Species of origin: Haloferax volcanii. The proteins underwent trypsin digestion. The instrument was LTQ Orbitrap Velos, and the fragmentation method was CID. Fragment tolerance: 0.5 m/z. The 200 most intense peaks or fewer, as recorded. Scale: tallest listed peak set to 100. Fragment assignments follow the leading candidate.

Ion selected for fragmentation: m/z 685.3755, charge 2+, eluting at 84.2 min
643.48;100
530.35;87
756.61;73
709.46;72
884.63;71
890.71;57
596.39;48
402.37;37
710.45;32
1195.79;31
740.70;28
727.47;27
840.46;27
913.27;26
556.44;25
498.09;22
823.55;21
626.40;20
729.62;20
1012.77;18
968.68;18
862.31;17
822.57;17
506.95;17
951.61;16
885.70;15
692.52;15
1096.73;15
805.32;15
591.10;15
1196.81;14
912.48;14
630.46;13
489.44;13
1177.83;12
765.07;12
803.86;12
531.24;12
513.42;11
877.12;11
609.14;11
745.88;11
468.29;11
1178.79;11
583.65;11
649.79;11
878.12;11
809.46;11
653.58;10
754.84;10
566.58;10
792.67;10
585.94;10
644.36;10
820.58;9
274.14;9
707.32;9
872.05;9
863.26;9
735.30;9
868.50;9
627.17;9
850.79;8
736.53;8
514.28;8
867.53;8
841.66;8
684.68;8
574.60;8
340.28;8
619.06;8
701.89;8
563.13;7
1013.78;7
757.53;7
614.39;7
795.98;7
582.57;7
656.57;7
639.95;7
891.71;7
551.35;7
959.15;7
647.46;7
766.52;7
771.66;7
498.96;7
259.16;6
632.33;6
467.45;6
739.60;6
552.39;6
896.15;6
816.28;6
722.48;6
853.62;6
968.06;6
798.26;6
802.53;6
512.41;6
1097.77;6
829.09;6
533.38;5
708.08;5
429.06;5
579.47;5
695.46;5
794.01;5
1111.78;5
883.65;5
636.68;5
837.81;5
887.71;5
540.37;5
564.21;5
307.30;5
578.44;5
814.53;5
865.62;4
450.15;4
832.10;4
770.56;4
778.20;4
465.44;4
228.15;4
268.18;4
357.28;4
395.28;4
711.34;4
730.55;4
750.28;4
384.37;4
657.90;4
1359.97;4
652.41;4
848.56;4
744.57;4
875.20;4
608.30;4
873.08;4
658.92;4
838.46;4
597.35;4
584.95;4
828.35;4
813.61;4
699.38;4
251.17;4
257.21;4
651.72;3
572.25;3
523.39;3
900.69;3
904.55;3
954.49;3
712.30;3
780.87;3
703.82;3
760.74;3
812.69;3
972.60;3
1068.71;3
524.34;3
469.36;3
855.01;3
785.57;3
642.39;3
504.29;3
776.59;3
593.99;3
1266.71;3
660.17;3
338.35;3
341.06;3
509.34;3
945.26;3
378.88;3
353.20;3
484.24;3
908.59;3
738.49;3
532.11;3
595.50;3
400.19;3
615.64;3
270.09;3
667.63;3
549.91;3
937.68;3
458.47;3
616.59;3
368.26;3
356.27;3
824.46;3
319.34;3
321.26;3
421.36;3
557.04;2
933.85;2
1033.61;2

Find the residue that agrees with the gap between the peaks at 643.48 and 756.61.
Gap: 113.13 | Match: leucine or isoleucine (L/I) | Residue mass: 113.08

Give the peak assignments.
y5	643.48
y4	530.35
y6	756.61
b6-18	709.46
y7	884.63
b5-18	596.39
y3	402.37
b6-18 M+1	710.45
b10	1195.79
b6	727.47
b7	840.46
y9^2	556.44
b7-17	823.55
y8	1012.77
b8	968.68
b7-18	822.57
y8^2	506.95
b8-17	951.61
y7 M+1	885.70
b9	1096.73
b10 M+1	1196.81
y4 M+1	531.24
y4-17	513.42
b4-18	468.29
y5 M+1	644.36
y2	274.14
b7 M+1	841.66
b3-18	340.28
y8 M+1	1013.78
y6 M+1	757.53
b5	614.39
b2	259.16
y4-18	512.41
b9 M+1	1097.77
y9	1111.78
y3-18	384.37
b7-17 M+1	824.46

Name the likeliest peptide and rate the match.
EEVQQLLQQVR
Certainty: 99%

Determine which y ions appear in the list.
y2, y3, y4, y5, y6, y7, y8 and y9.

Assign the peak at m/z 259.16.
The peak at m/z 259.16 is the ion b2, which here means the first 2 residues (EE), charge 1+.

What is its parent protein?
Elongation factor 1-alpha (tef1a2, D4GWR0), residues 162 to 172.